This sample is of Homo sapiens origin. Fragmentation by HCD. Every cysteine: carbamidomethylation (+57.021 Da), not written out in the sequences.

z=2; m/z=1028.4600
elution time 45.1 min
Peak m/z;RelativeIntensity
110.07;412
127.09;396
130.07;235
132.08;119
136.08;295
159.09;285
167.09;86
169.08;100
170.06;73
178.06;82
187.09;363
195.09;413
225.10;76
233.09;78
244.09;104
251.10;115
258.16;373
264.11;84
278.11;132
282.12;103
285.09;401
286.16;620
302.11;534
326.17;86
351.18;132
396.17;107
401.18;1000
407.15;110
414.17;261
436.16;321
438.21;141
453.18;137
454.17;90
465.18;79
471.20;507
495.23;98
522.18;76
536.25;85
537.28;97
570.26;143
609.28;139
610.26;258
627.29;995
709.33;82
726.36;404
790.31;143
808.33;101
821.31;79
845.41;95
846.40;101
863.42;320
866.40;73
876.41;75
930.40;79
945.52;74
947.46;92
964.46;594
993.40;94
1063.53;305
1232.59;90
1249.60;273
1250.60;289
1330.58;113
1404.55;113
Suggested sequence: VWDYNEGEVTHVGVGHSGN
Confidence: 90%
Explained intensity: 73%
Bond coverage: 11 of 18
Protein: Cilia- and flagella-associated protein 52 (CFAP52, Q8N1V2)
Position in protein: 571-589
Precursor neutral mass: 2054.905 Da
Assigned peaks:
110.07: imm(H)
136.08: imm(Y)
159.09: imm(W)
167.09: int GH-CO
195.09: int GH
225.10: int HS
244.09: int NE
258.16: a2
264.11: int GHS-H2O
278.11: int YN
282.12: int GHS
286.16: b2
302.11: int WD
351.18: int GVGH
396.17: y4-H2O
401.18: b3
414.17: y4
453.18: y5-H2O
454.17: y5-NH3
471.20: y5
522.18: int DYNE
570.26: y6
609.28: y7-H2O
610.26: y7-NH3
627.29: y7
709.33: y8-NH3
726.36: y8
790.31: b6-NH3
845.41: y9-H2O
846.40: y9-NH3
863.42: y9
964.46: y10
993.40: b8
1063.53: y11
1249.60: y13
1250.60: y13+i
1330.58: b11